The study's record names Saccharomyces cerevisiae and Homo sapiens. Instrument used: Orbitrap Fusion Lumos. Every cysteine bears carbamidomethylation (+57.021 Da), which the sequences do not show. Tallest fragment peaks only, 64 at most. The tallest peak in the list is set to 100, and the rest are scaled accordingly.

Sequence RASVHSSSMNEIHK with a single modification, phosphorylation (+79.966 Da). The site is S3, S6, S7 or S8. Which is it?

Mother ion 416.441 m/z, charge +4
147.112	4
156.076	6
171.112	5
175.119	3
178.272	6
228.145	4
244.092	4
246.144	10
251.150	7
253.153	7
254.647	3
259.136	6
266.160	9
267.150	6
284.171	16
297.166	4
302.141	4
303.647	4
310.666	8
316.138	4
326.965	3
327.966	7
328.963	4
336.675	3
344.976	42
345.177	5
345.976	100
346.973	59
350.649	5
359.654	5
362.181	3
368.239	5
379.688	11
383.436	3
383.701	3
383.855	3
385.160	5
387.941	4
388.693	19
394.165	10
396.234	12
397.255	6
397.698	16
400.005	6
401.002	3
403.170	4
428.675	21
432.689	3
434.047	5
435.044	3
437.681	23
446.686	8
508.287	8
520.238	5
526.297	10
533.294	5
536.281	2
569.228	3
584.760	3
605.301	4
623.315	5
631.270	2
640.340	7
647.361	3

What is seen for b5(2+) at 316.138 and b5 at 631.270 fits S3 and does not fit S6. S3 fits b5(2+) at 316.138, b6(2+) at 359.654 and b5 at 631.270; the alternative, S7, fails to. A modification at S3 accounts for b5(2+) at 316.138, b6(2+) at 359.654 and b7(2+) at 403.170, whereas one at S8 does not. The modified site is S3, giving RAS[Phospho]VHSSSMNEIHK.

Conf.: 98%
Fragment assignments:
mz,ion
437.68,b8-18(2+)
397.70,b8-98(2+)
284.17,y2
396.23,b4-98
526.30,y4
394.17,b7-18(2+)
266.16,y2-18
446.69,b8(2+)
310.67,b6-98(2+)
508.29,y4-18
640.34,y5
397.26,y3
359.65,b6(2+)
520.24,b10-98(2+)
623.32,y5-17
350.65,b6-18(2+)
533.29,b5-98
403.17,b7(2+)
147.11,y1
316.14,b5(2+)
297.17,b3-98
228.15,b2
569.23,b10(2+)
254.65,y4-18(2+)
584.76,b11-98(2+)
631.27,b5